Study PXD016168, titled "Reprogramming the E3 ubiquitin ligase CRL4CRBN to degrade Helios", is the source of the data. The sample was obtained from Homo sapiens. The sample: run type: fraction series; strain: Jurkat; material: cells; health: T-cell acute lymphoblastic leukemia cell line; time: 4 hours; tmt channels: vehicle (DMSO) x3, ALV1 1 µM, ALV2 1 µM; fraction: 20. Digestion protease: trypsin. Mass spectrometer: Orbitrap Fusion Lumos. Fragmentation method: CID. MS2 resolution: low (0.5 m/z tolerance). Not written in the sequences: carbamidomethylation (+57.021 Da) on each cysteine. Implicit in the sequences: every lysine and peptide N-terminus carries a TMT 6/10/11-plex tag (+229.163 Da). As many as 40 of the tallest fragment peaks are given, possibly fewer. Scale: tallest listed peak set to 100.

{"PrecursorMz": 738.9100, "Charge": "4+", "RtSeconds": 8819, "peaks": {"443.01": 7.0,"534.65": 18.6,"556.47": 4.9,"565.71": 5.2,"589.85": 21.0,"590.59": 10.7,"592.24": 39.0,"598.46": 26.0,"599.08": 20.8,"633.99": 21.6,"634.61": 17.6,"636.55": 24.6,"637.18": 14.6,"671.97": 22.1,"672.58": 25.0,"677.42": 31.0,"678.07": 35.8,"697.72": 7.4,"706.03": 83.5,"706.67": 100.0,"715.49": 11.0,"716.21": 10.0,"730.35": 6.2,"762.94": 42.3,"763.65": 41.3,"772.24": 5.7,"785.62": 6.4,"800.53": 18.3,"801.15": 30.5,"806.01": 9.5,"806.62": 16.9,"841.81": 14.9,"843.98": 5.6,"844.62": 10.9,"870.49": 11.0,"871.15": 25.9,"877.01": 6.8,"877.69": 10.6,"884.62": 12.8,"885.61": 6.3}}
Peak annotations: 598.46 y9^2, 633.99 y10^2, 677.42 y11^2, 706.03 y12^2, 806.01 y14^2, 841.81 y15^2, 877.01 y16^2, 785.62 b7, 884.62 b8, 671.97 b14^2, 715.49 b15^2, 772.24 b16^2, 800.53 b17^2, 843.98 b18^2, 706.67 b15-18^2, 870.49 b19-18^2, 885.61 b8 13C
Proposed sequence: AAASLAAVSGTAAASLGSAQPTDLGAHK
Confidence: 90%
Mass error: +0.9 ppm
Share of listed intensity explained: 47%
Source protein: Interferon regulatory factor 2-binding protein 2 (IRF2BP2, Q7Z5L9)
Location: 209-236
Order taken from the database: A1-A7, S9-A12, Q20-K28